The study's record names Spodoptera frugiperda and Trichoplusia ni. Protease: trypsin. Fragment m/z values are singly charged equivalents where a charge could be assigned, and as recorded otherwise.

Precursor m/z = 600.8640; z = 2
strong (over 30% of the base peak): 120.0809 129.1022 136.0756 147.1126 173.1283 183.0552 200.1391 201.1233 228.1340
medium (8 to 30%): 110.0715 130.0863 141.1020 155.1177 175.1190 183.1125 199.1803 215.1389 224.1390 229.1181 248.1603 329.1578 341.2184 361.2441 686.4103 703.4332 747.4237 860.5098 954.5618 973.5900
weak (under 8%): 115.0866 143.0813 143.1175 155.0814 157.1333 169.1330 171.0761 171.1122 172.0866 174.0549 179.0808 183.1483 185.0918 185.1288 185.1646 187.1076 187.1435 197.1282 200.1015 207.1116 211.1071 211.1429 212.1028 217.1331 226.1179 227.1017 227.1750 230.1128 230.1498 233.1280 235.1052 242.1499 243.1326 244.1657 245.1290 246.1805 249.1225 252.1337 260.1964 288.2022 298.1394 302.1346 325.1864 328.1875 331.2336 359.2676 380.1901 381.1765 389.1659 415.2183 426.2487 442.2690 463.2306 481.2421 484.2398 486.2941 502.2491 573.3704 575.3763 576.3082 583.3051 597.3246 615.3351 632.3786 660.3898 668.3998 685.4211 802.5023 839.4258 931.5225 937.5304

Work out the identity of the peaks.
147.1126 y1, 246.1805 y2, 359.2676 y3, 660.3898 y6, 747.4237 y7, 860.5098 y8, 973.5900 y9, 228.1340 b2, 341.2184 b3, 129.1022 y1-H2O, 130.0863 y1-NH3, 211.1071 b2-NH3, 937.5304 b9-H2O, 200.1391 a2, 302.1346 internal SVD, 328.1875 internal VDL, 389.1659 internal SSVD, 415.2183 internal SVDL

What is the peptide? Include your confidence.
#1 NILLSSVDLVK: 0.99

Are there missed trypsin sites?
Zero.

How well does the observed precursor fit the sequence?
m/z calculated: 600.8635. Resulting error: +0.8 ppm.